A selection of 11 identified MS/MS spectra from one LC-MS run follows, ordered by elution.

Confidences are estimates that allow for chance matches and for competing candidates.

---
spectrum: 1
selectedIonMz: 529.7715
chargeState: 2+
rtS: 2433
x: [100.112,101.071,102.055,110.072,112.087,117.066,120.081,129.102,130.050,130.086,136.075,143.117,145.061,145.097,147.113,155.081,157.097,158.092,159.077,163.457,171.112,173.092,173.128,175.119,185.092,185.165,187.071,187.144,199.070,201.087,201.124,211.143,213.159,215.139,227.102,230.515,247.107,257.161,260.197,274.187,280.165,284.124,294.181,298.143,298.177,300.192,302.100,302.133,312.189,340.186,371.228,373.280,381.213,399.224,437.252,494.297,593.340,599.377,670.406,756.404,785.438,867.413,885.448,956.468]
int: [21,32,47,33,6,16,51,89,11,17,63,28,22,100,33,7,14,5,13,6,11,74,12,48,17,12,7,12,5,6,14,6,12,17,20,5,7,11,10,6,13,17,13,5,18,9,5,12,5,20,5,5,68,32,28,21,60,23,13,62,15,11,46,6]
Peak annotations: y1 at 147.113, y2 at 260.197, y3 at 373.280, y5 at 599.377, y5²⁺ at 300.192, y6 at 670.406, y7 at 785.438, b2 at 145.061, y1-H2O at 129.102, y1-NH3 at 130.086, a2 at 117.066, imm(E) at 102.055
Peptide: SGEDAPELLK, 90%
Apparently also in the isolation window: TAEYGVYVR/2 at m/z 529.27, with b2 at 173.092, y1 at 175.119, y2 at 274.187, b3 at 302.133, y3 at 437.252, y5 at 593.340, y6 at 756.404, y7 at 885.448

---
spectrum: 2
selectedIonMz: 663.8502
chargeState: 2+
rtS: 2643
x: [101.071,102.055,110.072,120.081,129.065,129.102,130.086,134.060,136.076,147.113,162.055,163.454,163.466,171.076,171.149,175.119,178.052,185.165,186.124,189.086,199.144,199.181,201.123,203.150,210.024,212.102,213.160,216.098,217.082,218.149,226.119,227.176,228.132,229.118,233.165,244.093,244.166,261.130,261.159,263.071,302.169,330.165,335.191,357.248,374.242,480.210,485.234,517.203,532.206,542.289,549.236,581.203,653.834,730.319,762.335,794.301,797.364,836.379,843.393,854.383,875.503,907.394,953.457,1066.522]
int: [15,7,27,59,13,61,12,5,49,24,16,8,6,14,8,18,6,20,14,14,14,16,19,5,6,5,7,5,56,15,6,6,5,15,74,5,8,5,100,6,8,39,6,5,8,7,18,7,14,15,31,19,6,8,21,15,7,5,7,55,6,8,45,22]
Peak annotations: y1 at 147.113, y3 at 335.191, y8 at 797.364, y9 at 854.383, y10 at 953.457, y11 at 1066.522, b2 at 261.159, b3 at 374.242, y1-H2O at 129.102, y1-NH3 at 130.086, y9-H2O at 836.379, a2 at 233.165, imm(F) at 120.081
Peptide: LFIVGSNSSSSTK, 99%

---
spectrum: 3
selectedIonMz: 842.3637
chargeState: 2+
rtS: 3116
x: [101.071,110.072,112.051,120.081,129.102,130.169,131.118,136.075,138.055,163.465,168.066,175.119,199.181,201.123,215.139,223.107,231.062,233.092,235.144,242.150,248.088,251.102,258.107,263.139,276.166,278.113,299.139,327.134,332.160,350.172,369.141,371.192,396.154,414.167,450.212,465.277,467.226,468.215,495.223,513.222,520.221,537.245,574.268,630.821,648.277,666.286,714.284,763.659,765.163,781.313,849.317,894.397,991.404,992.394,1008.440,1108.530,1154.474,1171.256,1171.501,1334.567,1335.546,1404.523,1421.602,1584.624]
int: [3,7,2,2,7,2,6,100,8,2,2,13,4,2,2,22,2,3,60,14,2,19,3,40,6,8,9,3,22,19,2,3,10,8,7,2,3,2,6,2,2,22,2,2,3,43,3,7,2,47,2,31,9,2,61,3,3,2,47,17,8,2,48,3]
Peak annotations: y1 at 175.119, y2 at 276.166, y3 at 450.212, y4 at 537.245, y5 at 666.286, y6 at 781.313, y7 at 894.397, y8 at 1008.440, y9 at 1171.501, y10 at 1334.567, y11 at 1421.602, b2 at 263.139, b3 at 350.172, y4-NH3 at 520.221, y5-H2O at 648.277, y8-NH3 at 991.404, y9-NH3 at 1154.474, b3-H2O at 332.160, b4-H2O at 495.223, a2 at 235.144, int(YS-CO) at 223.107, int(YS-H2O) at 233.092, int(YS) at 251.102, int(YN) at 278.113, int(YY-CO) at 299.139, int(YY) at 327.134, int(YSY-H2O) at 396.154, int(YSY) at 414.167, imm(Y) at 136.075
Peptide: VYSYYNLDESC[+71.0371]TR, 90%

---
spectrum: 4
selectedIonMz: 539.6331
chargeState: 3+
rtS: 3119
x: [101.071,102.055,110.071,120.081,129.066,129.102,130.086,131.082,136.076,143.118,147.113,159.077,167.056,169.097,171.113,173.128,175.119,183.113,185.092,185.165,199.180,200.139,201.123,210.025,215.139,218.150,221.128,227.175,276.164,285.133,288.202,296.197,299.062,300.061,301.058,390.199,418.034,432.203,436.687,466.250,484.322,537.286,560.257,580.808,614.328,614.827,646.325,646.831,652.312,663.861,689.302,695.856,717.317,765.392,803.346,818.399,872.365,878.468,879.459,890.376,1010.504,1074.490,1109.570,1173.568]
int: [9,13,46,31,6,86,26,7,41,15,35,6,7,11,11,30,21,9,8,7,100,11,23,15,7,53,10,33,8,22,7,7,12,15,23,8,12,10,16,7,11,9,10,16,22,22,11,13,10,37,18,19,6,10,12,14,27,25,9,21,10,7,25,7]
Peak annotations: y1 at 147.113, y2 at 218.150, y4 at 390.199, y8 at 818.399, y12²⁺ at 646.325, y13²⁺ at 695.856, b2 at 227.175, y1-H2O at 129.102, y1-NH3 at 130.086, y2-H2O at 200.139, y2-NH3 at 201.123, y12-CH4SO²⁺ at 614.328, y13-CH4SO²⁺ at 663.861, a2 at 199.180, imm(Y) at 136.076, y12-CH4SO²⁺ iso1 at 614.827, y12²⁺ iso1 at 646.831
Peptide: LIVGLM[Oxidation]RPPAYGDAK, 90%

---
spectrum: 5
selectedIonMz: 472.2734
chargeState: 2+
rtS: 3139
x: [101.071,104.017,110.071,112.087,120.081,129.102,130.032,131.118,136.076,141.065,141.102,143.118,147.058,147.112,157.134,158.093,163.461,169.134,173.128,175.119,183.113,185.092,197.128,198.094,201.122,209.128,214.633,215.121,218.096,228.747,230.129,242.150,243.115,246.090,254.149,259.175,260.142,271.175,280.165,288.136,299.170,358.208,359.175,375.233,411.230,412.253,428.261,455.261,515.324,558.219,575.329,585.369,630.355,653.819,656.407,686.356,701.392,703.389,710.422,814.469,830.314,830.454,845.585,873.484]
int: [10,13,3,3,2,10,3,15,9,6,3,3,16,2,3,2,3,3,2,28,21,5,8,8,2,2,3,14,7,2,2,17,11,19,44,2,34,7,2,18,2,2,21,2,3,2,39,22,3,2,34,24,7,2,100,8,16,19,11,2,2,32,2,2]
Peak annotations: y1 at 175.119, y3 at 375.233, y5 at 585.369, y6 at 656.407, y7 at 830.454, b2 at 288.136, b3 at 359.175, y1-NH3 at 158.093, y2-NH3 at 271.175, y3-NH3 at 358.208, y4-NH3 at 455.261, a2 at 260.142, int(SL-CO) at 173.128, int(SL-H2O) at 183.113, int(PS) at 185.092, int(SL) at 201.122, int(C[+71.0371]A-CO) at 218.096, int(C[+71.0371]A) at 246.090, imm(R-NH3) at 112.087
Peptide: LC[+71.0371]AIPSLR, 90%

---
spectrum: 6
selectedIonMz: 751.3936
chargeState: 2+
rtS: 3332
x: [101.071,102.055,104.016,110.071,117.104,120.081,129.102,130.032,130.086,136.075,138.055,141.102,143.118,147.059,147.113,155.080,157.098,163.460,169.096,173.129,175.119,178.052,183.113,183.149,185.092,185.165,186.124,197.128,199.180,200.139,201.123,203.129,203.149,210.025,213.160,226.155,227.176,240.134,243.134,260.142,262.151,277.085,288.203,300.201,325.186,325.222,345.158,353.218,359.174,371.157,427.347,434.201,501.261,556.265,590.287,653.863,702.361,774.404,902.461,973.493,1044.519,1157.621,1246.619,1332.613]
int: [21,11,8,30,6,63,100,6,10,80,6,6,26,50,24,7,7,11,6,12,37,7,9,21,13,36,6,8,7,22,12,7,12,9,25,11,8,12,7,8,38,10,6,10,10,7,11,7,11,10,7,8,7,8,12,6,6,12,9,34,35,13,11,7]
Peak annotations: y1 at 175.119, y2 at 262.151, y4 at 434.201, y6 at 590.287, y8 at 774.404, y9 at 902.461, y10 at 973.493, y12 at 1157.621, b3 at 345.158, y3-H2O at 359.174, a2 at 143.118, imm(Q) at 101.071
Peptide: AVC[+71.0371]LAAQAIGVGDSR, 90%

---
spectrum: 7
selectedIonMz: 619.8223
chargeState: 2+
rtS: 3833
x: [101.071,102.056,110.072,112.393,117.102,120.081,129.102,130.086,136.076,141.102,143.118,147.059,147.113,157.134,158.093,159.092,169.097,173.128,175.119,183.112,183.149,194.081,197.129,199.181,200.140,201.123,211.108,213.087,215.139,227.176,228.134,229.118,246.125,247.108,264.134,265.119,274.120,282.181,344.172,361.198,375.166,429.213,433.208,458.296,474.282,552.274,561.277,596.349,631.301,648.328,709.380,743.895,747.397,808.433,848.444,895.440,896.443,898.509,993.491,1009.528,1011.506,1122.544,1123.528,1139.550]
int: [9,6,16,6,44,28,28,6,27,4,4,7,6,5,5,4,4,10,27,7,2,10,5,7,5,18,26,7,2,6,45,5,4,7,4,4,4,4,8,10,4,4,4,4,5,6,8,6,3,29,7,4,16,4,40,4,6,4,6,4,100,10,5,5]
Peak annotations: y1 at 175.119, y2 at 361.198, y3 at 474.282, y4 at 648.328, y5 at 747.397, y6 at 848.444, y7 at 1011.506, b2 at 228.134, y1-NH3 at 158.093, y2-NH3 at 344.172, y4-NH3 at 631.301, y7-H2O at 993.491, y8-NH3 at 1122.544, y8-H2O²⁺ at 561.277, b2-NH3 at 211.108, a2 at 200.140, int(TV-CO) at 173.128, int(TV-H2O) at 183.112, int(TV) at 201.123, int(VC[+71.0371]-CO) at 246.125, int(YT-H2O) at 247.108, int(YT) at 265.119, int(VC[+71.0371]) at 274.120, imm(Q) at 101.071, imm(Y) at 136.076, imm(W) at 159.092
Peptide: VQYTVC[+71.0371]IWR, 90%

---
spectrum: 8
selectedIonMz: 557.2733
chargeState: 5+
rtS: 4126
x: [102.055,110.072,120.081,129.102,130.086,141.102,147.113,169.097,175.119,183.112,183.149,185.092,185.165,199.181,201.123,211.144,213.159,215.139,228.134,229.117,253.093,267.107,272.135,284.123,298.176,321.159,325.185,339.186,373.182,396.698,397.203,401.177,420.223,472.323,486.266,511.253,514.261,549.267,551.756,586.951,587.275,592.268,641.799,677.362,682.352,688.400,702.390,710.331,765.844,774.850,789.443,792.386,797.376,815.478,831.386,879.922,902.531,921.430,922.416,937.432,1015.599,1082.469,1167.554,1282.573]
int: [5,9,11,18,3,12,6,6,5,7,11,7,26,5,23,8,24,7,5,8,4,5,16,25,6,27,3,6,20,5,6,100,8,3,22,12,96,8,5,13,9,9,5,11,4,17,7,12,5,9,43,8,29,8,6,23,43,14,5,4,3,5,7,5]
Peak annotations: y1 at 147.113, y2 at 321.159, y3 at 420.223, y4 at 549.267, y5 at 677.362, y5²⁺ at 339.186, y6 at 792.386, y6²⁺ at 396.698, y7 at 921.430, y9 at 1167.554, y10²⁺ at 641.799, y11²⁺ at 710.331, y12²⁺ at 774.850, y13²⁺ at 831.386, y14²⁺ at 879.922, y14³⁺ at 586.951, b2 at 272.135, b3 at 401.177, b4 at 514.261, b6 at 682.352, b7 at 797.376, y1-H2O at 129.102, y1-NH3 at 130.086, y12-H2O²⁺ at 765.844, a3 at 373.182, a4 at 486.266, int(PA-CO) at 141.102, int(PA) at 169.097, int(LP-CO) at 183.149, int(DL-CO) at 201.123, int(LP) at 211.144, int(LN) at 228.134, int(DL) at 229.117, int(HD) at 253.093, int(EH) at 267.107, int(PAD) at 284.123, int(LNP) at 325.185, int(LPAD) at 397.203, int(PADLN) at 511.253, int(PLEHD) at 592.268, imm(E) at 102.055, imm(H) at 110.072, imm(F) at 120.081
Peptide: RDELPADLNPLEHDFVEDKEVC[+71.0371]K, 90%

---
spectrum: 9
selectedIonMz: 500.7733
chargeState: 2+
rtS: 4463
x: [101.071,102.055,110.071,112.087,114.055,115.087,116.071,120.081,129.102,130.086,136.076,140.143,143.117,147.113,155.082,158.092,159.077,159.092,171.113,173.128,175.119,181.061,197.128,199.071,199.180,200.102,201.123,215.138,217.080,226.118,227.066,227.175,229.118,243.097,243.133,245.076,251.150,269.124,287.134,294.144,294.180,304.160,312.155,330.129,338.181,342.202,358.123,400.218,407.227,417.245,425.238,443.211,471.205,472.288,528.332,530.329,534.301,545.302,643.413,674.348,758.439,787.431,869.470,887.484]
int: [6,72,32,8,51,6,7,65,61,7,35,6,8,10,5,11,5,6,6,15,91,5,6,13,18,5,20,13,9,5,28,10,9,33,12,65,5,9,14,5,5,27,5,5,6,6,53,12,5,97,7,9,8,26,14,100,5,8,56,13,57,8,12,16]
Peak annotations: y1 at 175.119, y2 at 304.160, y3 at 417.245, y4 at 530.329, y5 at 643.413, y6 at 758.439, y7 at 887.484, b1 at 114.055, b2 at 243.097, b3 at 358.123, b4 at 471.205, y1-NH3 at 158.092, y2-NH3 at 287.134, y3-NH3 at 400.218, y7-H2O at 869.470, a3 at 330.129, a4 at 443.211, int(LI-CO) at 199.180, int(DL-CO) at 201.123, int(LE-CO) at 215.138, int(ED-CO) at 217.080, int(ED-H2O) at 227.066, int(LI) at 227.175, int(DL) at 229.118, int(LE) at 243.133, int(ED) at 245.076, int(DLI) at 342.202, imm(E) at 102.055, imm(R-NH3) at 112.087
Peptide: [Acetyl]-AEDLILER, 90%

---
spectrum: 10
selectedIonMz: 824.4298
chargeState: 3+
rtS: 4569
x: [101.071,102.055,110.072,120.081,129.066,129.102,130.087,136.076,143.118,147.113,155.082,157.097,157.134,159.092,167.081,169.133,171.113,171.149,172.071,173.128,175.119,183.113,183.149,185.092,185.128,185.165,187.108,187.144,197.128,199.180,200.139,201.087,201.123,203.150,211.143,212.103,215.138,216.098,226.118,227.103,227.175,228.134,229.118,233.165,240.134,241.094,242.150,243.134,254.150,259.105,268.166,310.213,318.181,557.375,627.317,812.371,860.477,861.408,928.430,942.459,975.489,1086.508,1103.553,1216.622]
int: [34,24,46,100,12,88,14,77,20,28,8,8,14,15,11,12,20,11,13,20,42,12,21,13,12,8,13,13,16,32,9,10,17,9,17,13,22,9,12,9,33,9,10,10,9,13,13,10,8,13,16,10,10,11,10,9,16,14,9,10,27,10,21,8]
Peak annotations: y1 at 175.119, y5 at 557.375, y7 at 860.477, y8 at 975.489, y9 at 1103.553, y10 at 1216.622, y9-NH3 at 1086.508, y16-NH3²⁺ at 942.459, b7-NH3 at 812.371, a1 at 101.071, imm(E) at 102.055
Peptide: QNLSKEELIAELQDC[+71.0371]EGLIVR, 90%

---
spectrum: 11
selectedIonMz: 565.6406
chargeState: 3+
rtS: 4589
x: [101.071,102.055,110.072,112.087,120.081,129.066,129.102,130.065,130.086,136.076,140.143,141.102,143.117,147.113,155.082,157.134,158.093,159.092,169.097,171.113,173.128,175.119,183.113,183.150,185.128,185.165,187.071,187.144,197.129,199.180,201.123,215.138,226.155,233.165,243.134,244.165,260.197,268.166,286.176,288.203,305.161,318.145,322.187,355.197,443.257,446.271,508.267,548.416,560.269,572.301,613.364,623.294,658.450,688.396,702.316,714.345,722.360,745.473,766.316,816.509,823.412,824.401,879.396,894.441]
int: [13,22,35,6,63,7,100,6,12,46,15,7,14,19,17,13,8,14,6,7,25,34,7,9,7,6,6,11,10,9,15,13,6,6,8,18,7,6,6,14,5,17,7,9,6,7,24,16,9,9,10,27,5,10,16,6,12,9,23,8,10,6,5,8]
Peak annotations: y1 at 147.113, y2 at 260.197, y3²⁺ at 187.144, y6 at 658.450, y7 at 745.473, y8 at 816.509, b6 at 766.316, b7 at 879.396, y1-H2O at 129.102, y1-NH3 at 130.086, b6-CH4SO at 702.316, imm(E) at 102.055, imm(R-NH3) at 112.087, imm(F) at 120.081
Peptide: RM[Oxidation]FEGELASLTAILK, 85% or LKPGYLEATVDWFR, 5%

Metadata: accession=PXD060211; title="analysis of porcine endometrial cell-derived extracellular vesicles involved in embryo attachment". Organism of origin: Sus scrofa domesticus. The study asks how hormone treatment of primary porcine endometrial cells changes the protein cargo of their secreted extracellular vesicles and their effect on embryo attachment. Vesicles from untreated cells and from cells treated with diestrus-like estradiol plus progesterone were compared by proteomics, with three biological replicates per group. Sample details: strain: primary endometrial cells; material: extracellular vesicles from cell culture medium; medium: DMEM without fetal bovine serum. The peptides come from proteins digested with trypsin. Mass spectrometer: Q Exactive.